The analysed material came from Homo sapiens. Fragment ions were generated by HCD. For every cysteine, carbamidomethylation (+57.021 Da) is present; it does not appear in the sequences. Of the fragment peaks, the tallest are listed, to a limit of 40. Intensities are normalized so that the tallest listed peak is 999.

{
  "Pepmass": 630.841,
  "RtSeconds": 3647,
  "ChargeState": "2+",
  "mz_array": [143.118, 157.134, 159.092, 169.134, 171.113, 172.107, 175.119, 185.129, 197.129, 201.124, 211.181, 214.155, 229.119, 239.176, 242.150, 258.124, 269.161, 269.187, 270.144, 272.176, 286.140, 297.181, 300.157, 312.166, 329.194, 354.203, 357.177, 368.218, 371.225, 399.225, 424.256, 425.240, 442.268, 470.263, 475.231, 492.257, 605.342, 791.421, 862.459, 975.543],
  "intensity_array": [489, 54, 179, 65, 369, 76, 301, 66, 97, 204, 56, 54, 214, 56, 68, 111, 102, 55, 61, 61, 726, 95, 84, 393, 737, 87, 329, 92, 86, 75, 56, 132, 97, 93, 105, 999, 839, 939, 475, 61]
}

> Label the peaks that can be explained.
mz,ion
175.119,y1
329.194,y3
492.257,y4
605.342,y5
791.421,y6
862.459,y7
975.543,y8
171.113,b2
286.140,b3
399.225,b4
470.263,b5
312.166,y3-NH3
475.231,y4-NH3
143.118,a2
442.268,a5
157.134,int. LA-CO
185.129,int. LA
201.124,int. LD-CO
229.119,int. LD
258.124,int. AW
300.157,int. DLA
159.092,imm. W

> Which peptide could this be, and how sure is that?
{"GLDLAWLYPGR": "very high"}

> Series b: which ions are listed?
b2, b3, b4 and b5.

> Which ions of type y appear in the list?
y1, y3, y4, y5, y6, y7 and y8.

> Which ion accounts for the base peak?
The ion y4 gives the peak at m/z 492.257; it corresponds to the last 4 residues (YPGR), charge 1+.

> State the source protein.
Chitinase-3-like protein 1 (CHI3L1, P36222), residues 134 to 144.